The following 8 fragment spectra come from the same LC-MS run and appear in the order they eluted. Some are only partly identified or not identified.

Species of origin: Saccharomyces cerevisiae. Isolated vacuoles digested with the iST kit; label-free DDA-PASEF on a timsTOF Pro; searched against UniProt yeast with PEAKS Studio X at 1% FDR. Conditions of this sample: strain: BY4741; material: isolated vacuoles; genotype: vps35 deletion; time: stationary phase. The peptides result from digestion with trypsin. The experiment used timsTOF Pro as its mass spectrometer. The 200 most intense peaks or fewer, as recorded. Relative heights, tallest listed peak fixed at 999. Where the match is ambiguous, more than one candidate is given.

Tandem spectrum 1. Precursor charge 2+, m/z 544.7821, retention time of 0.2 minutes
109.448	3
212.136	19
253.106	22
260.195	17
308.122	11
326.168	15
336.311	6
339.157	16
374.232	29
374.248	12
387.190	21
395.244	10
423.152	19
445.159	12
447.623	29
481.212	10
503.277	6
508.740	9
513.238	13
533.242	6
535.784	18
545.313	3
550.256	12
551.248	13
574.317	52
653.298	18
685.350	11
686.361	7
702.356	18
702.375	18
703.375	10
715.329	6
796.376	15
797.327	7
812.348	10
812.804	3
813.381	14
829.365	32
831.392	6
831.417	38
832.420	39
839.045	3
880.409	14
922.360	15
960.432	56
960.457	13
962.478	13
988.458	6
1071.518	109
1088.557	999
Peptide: KEEQAENLK (confidence 0.90)
Error: -1.2 ppm
Marked peaks:
1088.56 → precursor
574.32 → y5
832.42 → y7 13C
831.42 → y7
829.37 → b7
702.38 → y6
260.20 → y2
960.46 → y8
685.35 → y6-NH3
703.38 → y6 13C
715.33 → b6
503.28 → y4

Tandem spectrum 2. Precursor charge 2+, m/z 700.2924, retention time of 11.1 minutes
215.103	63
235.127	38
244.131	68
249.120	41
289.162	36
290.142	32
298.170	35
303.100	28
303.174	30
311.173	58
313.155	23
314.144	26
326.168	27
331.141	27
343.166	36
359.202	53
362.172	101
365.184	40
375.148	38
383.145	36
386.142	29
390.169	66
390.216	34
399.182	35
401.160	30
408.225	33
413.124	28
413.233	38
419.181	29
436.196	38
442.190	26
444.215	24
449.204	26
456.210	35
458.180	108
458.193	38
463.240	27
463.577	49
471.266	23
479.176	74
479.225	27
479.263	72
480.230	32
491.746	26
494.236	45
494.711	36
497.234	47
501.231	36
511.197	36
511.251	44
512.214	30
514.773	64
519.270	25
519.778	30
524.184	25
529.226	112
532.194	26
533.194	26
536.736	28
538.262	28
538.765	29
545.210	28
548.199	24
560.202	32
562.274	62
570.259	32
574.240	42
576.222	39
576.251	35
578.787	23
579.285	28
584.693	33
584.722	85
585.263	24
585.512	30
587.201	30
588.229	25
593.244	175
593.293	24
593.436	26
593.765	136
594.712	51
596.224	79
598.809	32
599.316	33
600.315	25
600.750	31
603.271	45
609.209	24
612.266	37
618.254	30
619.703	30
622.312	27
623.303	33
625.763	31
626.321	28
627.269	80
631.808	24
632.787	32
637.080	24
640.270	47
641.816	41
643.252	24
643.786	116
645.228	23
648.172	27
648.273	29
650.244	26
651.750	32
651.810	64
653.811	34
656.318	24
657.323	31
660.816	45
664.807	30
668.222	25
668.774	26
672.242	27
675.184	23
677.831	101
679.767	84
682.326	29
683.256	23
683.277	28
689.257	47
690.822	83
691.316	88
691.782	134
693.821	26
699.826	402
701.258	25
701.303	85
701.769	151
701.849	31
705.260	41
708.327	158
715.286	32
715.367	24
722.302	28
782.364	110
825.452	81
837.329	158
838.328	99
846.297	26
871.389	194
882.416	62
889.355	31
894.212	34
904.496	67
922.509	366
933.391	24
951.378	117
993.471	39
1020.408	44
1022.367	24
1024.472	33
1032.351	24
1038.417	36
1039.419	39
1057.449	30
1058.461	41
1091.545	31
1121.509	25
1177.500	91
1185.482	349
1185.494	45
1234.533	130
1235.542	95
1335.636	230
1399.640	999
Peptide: DVFSNDNENMSK (confidence 0.90)
Error: -1.4 ppm
Marked peaks:
1185.48 → y10
593.24 → y10++
837.33 → y7
691.78 → precursor-NH3++
951.38 → y8
362.17 → b3
838.33 → y7 13C
584.72 → y10-NH3++
215.10 → b2
1020.41 → y9-H2O
365.18 → y3
1039.42 → y9 13C
511.20 → y9-NH3++
1038.42 → y9
419.18 → y7++
722.30 → y6
479.23 → y4
449.20 → b4

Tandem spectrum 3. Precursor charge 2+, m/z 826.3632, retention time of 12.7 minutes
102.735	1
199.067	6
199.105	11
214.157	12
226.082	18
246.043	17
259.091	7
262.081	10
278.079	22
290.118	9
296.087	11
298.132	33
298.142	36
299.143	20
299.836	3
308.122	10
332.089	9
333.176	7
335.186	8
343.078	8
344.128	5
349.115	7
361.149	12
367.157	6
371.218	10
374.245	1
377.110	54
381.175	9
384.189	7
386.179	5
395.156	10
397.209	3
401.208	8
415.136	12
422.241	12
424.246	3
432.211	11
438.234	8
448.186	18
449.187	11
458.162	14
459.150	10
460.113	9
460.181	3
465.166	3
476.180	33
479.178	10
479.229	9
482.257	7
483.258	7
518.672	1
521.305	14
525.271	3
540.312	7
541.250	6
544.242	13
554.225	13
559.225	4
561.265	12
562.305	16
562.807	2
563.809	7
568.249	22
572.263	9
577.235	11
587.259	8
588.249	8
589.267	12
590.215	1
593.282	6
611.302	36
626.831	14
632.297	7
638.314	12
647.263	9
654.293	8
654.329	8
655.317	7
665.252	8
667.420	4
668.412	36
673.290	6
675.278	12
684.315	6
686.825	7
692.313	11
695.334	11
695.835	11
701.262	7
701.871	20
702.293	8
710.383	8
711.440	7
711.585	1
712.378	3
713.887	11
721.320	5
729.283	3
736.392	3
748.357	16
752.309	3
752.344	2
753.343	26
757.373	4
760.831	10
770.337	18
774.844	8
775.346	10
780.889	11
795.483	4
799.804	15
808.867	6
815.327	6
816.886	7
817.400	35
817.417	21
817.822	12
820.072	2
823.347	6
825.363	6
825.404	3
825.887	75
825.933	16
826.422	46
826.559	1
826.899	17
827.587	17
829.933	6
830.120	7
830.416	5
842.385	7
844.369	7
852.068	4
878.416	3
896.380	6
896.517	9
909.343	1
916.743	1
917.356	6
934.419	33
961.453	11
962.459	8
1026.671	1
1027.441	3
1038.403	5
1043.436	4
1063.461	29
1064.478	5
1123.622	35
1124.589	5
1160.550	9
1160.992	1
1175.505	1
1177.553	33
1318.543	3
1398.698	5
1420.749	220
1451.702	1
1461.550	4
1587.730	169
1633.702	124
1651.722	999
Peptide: DM(ox)NVLEGEHEFTSK (confidence 0.90)
Error: -4.7 ppm
Marked peaks:
1651.72 → precursor
377.11 → b3
611.30 → y5
476.18 → b4
934.42 → y8
1063.46 → y9
448.19 → a4
748.36 → y6
458.16 → b4-H2O
589.27 → b5
638.31 → y11++
561.27 → a5
695.84 → y12++ 13C
449.19 → a4 13C
577.24 → b10-NH3++
695.33 → y12++
459.15 → b4-NH3
335.19 → y3
686.83 → y12-NH3++
349.12 → a3
482.26 → y4
593.28 → y5-H2O

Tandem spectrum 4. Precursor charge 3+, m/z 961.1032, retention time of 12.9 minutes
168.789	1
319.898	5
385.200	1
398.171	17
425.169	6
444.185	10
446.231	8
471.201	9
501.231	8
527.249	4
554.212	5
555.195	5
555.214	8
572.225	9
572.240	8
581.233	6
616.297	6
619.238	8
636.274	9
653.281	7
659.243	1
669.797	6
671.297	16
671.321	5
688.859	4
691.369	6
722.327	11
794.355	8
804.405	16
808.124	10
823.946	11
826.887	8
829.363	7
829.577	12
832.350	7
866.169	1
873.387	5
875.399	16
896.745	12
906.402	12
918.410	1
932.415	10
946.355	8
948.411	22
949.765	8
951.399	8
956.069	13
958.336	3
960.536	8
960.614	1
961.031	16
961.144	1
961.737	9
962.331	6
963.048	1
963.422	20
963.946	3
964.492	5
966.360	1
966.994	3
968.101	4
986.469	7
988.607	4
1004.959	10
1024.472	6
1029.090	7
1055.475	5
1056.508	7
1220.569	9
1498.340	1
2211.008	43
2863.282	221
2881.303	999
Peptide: EQGEQVTTIDENISHLHDNM(ox)QNANK (confidence 0.60)
Marked peaks:
2881.30 → precursor
2211.01 → y19
948.41 → y16++
671.30 → b6
1004.96 → y17++
572.23 → b5
446.23 → y4
653.28 → b6-H2O
986.47 → b9
1055.48 → y18++
873.39 → b8
555.20 → b5-NH3
554.21 → b5-H2O

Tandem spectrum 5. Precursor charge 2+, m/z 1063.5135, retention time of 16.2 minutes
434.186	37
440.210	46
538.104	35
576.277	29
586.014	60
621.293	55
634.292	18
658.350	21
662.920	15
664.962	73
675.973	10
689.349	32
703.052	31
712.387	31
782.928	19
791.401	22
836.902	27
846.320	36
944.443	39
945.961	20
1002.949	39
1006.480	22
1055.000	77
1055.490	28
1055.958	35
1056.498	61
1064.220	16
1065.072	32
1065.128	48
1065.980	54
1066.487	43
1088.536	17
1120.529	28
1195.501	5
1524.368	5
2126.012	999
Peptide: YGLTGEGQTVQMATLSEGQR (confidence 0.60)
Marked peaks:
2126.01 → precursor
1055.00 → precursor-NH3++
621.29 → b6
944.44 → y18-H2O++
689.35 → y6
576.28 → y5
1120.53 → y10
1006.48 → b10

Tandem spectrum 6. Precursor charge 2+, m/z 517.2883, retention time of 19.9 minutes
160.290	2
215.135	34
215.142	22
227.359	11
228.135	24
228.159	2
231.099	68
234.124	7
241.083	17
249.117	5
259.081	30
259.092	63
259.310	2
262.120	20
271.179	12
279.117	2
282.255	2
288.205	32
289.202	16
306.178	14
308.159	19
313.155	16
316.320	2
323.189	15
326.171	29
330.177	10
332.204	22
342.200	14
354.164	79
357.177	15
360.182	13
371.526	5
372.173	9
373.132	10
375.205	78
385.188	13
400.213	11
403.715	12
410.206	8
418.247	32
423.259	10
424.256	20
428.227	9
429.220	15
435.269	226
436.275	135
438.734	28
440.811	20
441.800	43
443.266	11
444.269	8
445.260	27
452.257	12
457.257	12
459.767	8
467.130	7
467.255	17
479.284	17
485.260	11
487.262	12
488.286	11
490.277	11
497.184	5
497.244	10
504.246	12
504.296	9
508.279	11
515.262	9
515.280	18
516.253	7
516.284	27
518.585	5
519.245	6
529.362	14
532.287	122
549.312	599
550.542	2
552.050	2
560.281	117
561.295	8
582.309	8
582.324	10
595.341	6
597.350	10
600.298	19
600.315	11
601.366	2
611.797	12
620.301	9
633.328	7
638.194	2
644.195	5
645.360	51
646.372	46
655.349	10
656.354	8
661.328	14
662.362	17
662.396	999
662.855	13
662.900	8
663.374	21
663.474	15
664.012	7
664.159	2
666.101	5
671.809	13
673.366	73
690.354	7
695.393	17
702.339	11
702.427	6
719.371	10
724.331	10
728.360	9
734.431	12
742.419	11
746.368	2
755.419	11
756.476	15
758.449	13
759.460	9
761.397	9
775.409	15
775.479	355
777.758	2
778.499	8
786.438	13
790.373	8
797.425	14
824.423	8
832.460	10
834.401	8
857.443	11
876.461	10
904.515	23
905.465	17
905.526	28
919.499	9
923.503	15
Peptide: EEILNFIR (confidence 0.99)
Error: +1.6 ppm
Marked peaks:
662.40 → y5
549.31 → y4
775.48 → y6
435.27 → y3
436.28 → y3 13C
532.29 → y4-NH3
354.16 → b3-H2O
231.10 → a2
259.09 → b2
288.21 → y2
418.25 → y3-NH3
228.14 → internal-LN
904.52 → y7
262.12 → internal-NF
241.08 → b2-H2O
323.19 → y5-NH3++
758.45 → y6-NH3
271.18 → y2-NH3
488.29 → internal-ILNF
485.26 → b4
508.28 → precursor-H2O++
728.36 → b6-H2O
372.17 → b3
234.12 → internal-NF-CO
746.37 → b6

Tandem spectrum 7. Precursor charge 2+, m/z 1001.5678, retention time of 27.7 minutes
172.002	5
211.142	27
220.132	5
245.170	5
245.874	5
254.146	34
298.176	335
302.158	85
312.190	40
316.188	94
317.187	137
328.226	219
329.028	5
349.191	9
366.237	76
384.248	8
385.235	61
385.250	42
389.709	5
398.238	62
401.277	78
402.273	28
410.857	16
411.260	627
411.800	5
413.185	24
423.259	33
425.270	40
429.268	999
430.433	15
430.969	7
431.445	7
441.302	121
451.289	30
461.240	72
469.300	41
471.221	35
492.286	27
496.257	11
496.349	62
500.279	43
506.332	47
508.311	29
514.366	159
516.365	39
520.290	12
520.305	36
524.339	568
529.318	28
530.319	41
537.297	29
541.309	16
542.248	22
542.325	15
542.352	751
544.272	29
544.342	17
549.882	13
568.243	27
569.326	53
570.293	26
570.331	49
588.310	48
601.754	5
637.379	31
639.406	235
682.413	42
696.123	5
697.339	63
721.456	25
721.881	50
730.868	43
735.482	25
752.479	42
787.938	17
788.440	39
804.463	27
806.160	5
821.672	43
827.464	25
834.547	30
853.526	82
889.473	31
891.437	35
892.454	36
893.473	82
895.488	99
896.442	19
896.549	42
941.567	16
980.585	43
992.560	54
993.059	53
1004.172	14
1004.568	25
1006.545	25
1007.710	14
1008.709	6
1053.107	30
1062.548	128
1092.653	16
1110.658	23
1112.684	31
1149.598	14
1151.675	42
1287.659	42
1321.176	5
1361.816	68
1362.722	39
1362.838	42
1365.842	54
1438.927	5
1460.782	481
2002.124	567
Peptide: TITILPITSGLPVEAFAMK (confidence 0.99)
Error: -0.5 ppm
Marked peaks:
429.27 → b4
542.35 → b5
411.26 → b4-H2O
524.34 → b5-H2O
2002.12 → precursor
1460.78 → y14
298.18 → b3-H2O
639.41 → b6
1062.55 → y10
441.30 → internal-ITIL
316.19 → b3
853.53 → b8
992.56 → precursor-H2O++
569.33 → internal-PITSGL
993.06 → precursor-H2O++ 13C
721.88 → y14-H2O++
752.48 → b7
312.19 → internal-PIT
892.45 → y8
544.27 → internal-PVEAF
211.14 → internal-LP
1110.66 → b11
1092.65 → b11-H2O
1149.60 → y11
496.26 → y4
349.19 → y3

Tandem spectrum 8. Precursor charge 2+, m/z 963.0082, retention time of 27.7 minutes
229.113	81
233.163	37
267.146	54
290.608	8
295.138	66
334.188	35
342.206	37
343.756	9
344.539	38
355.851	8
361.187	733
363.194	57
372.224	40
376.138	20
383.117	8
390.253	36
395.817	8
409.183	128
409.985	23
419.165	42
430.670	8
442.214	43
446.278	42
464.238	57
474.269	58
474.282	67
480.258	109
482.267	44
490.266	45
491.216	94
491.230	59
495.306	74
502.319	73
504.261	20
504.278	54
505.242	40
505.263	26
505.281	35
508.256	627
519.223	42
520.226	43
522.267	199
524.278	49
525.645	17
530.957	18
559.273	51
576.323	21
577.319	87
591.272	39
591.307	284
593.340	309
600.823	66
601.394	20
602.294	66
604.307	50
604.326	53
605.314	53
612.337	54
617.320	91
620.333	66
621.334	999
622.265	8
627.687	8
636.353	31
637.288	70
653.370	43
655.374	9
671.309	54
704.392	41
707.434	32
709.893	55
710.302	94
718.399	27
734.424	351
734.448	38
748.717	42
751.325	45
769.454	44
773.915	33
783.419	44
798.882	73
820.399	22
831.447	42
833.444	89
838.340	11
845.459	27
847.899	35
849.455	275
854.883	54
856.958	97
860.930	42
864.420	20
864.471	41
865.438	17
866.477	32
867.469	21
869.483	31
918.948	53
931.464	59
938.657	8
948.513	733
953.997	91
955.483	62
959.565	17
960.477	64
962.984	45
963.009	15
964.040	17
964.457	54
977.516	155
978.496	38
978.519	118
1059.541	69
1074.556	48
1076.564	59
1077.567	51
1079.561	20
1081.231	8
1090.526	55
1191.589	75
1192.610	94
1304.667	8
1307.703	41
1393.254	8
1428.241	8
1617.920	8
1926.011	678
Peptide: VNFFILDQPFISDTLR (confidence 0.99)
Error: -3.9 ppm
Marked peaks:
621.33 → b5
361.19 → b3
948.51 → y8
508.26 → b4
734.42 → b6
593.34 → a5
591.31 → y5
849.46 → b7
522.27 → internal-NFFI
977.52 → b8
978.52 → b8 13C
480.26 → a4
954.00 → precursor-H2O++
833.44 → y7-H2O
1191.59 → y10
1059.54 → y9-NH3
960.48 → b8-NH3
491.23 → b4-NH3
1076.56 → y9
504.28 → y4
1077.57 → y9 13C
604.31 → b5-NH3
1074.56 → b9
831.45 → b7-H2O
704.39 → y6
372.22 → y3-NH3
505.28 → y4 13C
773.92 → y13-H2O++
963.01 → precursor++
1304.67 → y11